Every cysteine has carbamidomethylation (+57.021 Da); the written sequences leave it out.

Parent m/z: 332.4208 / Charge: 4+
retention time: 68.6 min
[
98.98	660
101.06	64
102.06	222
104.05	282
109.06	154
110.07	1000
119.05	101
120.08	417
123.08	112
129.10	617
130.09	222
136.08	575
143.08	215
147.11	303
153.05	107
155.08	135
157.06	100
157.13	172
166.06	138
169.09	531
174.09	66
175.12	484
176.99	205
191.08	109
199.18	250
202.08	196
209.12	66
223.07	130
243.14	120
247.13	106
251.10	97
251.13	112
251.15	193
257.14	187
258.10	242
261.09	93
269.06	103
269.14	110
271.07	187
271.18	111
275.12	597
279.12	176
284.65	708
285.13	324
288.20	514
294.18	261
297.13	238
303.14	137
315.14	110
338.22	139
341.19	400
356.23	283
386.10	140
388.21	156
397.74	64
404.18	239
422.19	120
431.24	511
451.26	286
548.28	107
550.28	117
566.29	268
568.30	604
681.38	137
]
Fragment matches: 102.06: imm. E, 104.05: imm. M, 110.07: imm. H, 120.08: imm. F, 129.10: y1-H2O, 130.09: y1-NH3, 147.11: y1, 174.09: a2, 202.08: b2, 284.65: y4 2+, 294.18: y2, 341.19: y5 2+, 388.21: int IHH, 397.74: y6 2+, 422.19: int HHF, 431.24: y3, 550.28: y4-H2O, 568.30: y4, 681.38: y5
Suggested sequence: NSMEALIHHFK (prob. 99%)
Mods: none
Molecular formula: C59H91N17O16S
Calculated mass: 1325.6550 Da
Error: -0.7 ppm
Backbone bonds with an ion: 7 of 10
Observed mass: 1325.654 Da

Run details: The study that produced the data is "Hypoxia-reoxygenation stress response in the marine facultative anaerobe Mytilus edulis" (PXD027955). The sample derives from Mytilus edulis. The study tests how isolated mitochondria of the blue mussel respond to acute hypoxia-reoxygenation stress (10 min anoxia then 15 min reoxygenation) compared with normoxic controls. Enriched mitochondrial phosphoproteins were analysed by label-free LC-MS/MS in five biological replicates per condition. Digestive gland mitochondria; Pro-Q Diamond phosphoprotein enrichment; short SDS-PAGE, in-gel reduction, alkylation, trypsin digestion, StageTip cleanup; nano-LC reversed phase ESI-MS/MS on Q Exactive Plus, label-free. Conditions of this sample: material: digestive gland mitochondria; extract: phosphoprotein enrichment; treatment: hypoxia-reoxygenation (10 min anoxia, 15 min reoxygenation). The sample was digested using trypsin.